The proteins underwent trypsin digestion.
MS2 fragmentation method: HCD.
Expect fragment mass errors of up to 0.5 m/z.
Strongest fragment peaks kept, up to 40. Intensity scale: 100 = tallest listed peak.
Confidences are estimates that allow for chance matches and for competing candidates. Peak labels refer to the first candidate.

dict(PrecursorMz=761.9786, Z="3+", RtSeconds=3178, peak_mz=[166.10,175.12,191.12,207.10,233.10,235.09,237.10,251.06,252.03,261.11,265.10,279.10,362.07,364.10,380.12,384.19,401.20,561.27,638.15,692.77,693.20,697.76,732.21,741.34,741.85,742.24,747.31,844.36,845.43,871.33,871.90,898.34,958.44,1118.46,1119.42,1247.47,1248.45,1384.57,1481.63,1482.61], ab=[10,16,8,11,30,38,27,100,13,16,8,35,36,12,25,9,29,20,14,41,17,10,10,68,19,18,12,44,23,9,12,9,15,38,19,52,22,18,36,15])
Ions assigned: 175.12 (y1) | 401.20 (y3) | 561.27 (y4) | 747.31 (y5) | 844.36 (y6) | 958.44 (y7) | 1118.46 (y8) | 1247.47 (y9) | 1384.57 (y10) | 692.77 (y10^2) | 1481.63 (y11) | 741.34 (y11^2) | 871.33 (y13^2) | 279.10 (b2) | 380.12 (b3) | 384.19 (y3-NH3) | 261.11 (b2-H2O) | 362.07 (b3-H2O) | 251.06 (a2) | 845.43 (y6 iso1) | 1119.42 (y8 iso1) | 1248.45 (y9 iso1) | 1482.61 (y11 iso1)
Rank 1: DYTYPYPHEC[Carbamidomethyl]NPWC[Carbamidomethyl]PER
Reliability: 0.99
Alternative assignments: -
Molecular formula: C102H134N26O31S2
Theoretical neutral mass: 2282.9150 Da
Mass error: -0.4 ppm
Intensity explained: 72%
Backbone bonds with an ion: 13 of 16
Order not shown by the fragments: D1-Y2, P5-Y6, P15-E16